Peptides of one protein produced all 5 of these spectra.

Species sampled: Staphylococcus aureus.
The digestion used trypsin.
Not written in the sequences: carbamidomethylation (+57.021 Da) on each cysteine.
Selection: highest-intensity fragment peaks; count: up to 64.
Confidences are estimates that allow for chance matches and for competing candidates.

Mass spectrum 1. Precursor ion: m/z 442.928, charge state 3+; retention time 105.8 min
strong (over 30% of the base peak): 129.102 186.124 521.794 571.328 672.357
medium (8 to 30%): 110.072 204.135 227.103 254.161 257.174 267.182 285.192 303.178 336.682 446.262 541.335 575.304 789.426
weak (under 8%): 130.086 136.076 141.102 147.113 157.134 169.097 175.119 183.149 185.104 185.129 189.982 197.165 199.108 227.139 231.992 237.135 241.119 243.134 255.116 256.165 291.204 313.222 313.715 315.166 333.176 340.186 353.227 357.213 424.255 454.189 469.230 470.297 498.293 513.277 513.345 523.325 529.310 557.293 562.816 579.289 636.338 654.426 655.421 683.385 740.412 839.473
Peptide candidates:
1. GKVPRPIFEQR, 90%
Marked peaks:
175.119  y1
303.178  y2
579.289  y4
789.426  y6
521.794  y8^2+
571.328  y9^2+
186.124  b2
285.192  b3
513.277  y8-17^2+
562.816  y9-17^2+
169.097  b2-17
267.182  b3-18
254.161  internal-PR
353.227  internal-VPR
740.412  internal-PRPIFE
Probable second peptide in the scan: ALKEVLPELEGK (3+, m/z 442.59): y1 147.113, b2 185.129, y2 204.135, b3 313.222, y3 333.176, y4 446.262, b5 541.335, y5 575.304, y6 672.357

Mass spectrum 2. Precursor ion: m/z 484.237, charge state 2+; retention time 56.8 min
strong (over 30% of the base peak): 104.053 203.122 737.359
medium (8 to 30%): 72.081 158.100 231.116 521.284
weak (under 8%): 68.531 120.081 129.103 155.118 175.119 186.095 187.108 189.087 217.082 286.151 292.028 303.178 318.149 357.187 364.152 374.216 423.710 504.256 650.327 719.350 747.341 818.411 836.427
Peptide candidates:
1. MVSEFAQR, 99%
Marked peaks:
175.119  y1
303.178  y2
374.216  y3
521.284  y4
650.327  y5
737.359  y6
836.427  y7
231.116  b2
318.149  b3
286.151  y2-17
357.187  y3-17
504.256  y4-17
719.350  y6-18
818.411  y7-18
203.122  a2
187.108  internal-VS
189.087  internal-SE-28
217.082  internal-SE
364.152  internal-SEF
72.081  V immonium
104.053  M immonium
120.081  F immonium

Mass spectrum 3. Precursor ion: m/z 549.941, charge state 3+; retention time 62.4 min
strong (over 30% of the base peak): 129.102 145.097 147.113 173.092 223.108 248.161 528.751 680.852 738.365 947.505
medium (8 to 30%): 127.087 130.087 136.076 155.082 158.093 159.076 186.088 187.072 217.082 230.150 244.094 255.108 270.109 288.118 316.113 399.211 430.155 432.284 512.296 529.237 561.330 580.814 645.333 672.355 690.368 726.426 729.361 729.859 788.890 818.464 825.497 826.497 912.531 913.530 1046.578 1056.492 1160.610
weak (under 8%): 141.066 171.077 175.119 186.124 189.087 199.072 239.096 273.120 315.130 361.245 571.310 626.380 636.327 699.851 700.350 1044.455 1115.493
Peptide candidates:
1. ATDAENVEKEEAITK, 99%
Marked peaks:
147.113  y1
248.161  y2
361.245  y3
432.284  y4
561.330  y5
690.368  y6
818.464  y7
947.505  y8
1046.578  y9
1160.610  y10
580.814  y10^2+
645.333  y11^2+
680.852  y12^2+
738.365  y13^2+
788.890  y14^2+
173.092  b2
288.118  b3
129.102  y1-18
130.087  y1-17
230.150  y2-18
672.355  y6-18
636.327  y11-18^2+
729.361  y13-18^2+
729.859  y13-17^2+
155.082  b2-18
270.109  b3-18
145.097  a2
159.076  internal-DA-28
187.072  internal-DA
189.087  internal-TD-28
199.072  internal-TD-18
217.082  internal-TD
244.094  internal-EN
315.130  internal-AEN
316.113  internal-DAE
430.155  internal-DAEN

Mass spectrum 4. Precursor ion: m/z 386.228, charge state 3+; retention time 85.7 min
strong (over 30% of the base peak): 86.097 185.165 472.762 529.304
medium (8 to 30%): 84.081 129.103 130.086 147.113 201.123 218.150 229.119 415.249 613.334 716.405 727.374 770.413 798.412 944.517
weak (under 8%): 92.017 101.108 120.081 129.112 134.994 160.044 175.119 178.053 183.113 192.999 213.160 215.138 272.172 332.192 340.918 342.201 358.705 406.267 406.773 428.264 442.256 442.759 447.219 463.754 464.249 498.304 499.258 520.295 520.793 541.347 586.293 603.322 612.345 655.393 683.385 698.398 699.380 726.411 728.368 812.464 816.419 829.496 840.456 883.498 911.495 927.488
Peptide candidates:
1. VIDLLRDNAK, 99%
Marked peaks:
147.113  y1
218.150  y2
332.192  y3
447.219  y4
603.322  y5
716.405  y6
358.705  y6^2+
829.496  y7
415.249  y7^2+
944.517  y8
472.762  y8^2+
529.304  y9^2+
213.160  b2
129.103  y1-18
130.086  y1-17
201.123  y2-17
586.293  y5-17
698.398  y6-18
699.380  y6-17
812.464  y7-17
927.488  y8-17
463.754  y8-18^2+
464.249  y8-17^2+
520.295  y9-18^2+
520.793  y9-17^2+
185.165  a2
229.119  internal-ID
342.201  internal-IDL
498.304  internal-DLLR
84.081  K-17 immonium
86.097  L/I immonium
101.108  K immonium
129.112  R immonium

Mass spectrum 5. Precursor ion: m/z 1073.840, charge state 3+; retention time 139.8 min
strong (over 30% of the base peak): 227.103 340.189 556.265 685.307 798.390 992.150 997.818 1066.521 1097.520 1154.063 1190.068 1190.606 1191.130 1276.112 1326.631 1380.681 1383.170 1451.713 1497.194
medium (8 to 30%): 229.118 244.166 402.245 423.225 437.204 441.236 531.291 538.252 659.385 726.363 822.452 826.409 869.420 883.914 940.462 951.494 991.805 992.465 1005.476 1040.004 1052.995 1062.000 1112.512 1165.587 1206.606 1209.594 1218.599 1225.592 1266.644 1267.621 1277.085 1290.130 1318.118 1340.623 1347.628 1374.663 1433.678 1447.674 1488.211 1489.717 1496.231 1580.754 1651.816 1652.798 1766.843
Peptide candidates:
1. EVPELTDEIANELDAEANTVDEYKENLR, 99%
Marked peaks:
402.245  y3
531.291  y4
659.385  y5
822.452  y6
951.494  y7
1066.521  y8
1165.587  y9
1266.644  y10
1380.681  y11
1451.713  y12
726.363  y12^2+
1580.754  y13
1651.816  y14
826.409  y14^2+
1766.843  y15
883.914  y15^2+
940.462  y16^2+
1062.000  y18^2+
1154.063  y20^2+
1218.599  y21^2+
1276.112  y22^2+
1326.631  y23^2+
1383.170  y24^2+
1447.674  y25^2+
1496.231  y26^2+
997.818  y26^3+
229.118  b2
1097.520  b10
1340.623  b12
1433.678  y12-18
1052.995  y18-18^2+
1209.594  y21-18^2+
1318.118  y23-17^2+
1374.663  y24-17^2+
437.204  b4-18
227.103  internal-PE
340.189  internal-PEL
441.236  internal-PELT
556.265  internal-PELTD
685.307  internal-PELTDE

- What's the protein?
  Trigger factor (tig, P66934).

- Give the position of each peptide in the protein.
  GKVPRPIFEQR (47-57), EVPELTDEIANELDAEANTVDEYKENLR (246-273), ATDAENVEKEEAITK (281-295), MVSEFAQR (316-323), VIDLLRDNAK (416-425).

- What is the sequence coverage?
  72 of 433 residues, which is 17%.